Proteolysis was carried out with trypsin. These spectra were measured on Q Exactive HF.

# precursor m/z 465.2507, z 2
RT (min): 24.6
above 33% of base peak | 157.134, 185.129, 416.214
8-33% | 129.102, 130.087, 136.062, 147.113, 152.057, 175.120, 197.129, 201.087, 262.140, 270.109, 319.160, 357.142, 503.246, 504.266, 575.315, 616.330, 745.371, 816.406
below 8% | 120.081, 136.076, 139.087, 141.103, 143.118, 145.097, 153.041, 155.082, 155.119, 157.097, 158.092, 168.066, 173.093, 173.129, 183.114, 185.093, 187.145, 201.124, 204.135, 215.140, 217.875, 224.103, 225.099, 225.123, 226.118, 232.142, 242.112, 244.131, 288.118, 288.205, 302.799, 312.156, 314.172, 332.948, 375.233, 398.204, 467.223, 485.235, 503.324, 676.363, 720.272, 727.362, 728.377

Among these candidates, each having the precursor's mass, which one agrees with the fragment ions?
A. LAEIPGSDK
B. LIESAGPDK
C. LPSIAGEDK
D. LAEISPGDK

The answer is D. A count of matched b and y ions gives 8 for A, 5 for B, 3 for C and 10 for D.

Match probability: 99%
Peak assignments:
- 129.102: y1-18
- 130.087: y1-17
- 147.113: y1
- 155.082: PG internal
- 157.097: SP-28 internal
- 157.134: a2
- 173.093: AE-28 internal
- 173.129: IS-28 internal
- 183.114: IS-18 internal
- 185.093: SP internal
- 185.129: b2
- 201.087: AE internal
- 201.124: IS internal
- 224.103: SPG-18 internal
- 242.112: SPG internal
- 244.131: y2-18
- 262.140: y2
- 270.109: PGD internal
- 314.172: b3
- 319.160: y3
- 357.142: SPGD internal
- 398.204: y4-18
- 416.214: y4
- 485.235: y5-18
- 503.246: y5
- 616.330: y6
- 727.362: y7-18
- 745.371: y7
- 816.406: y8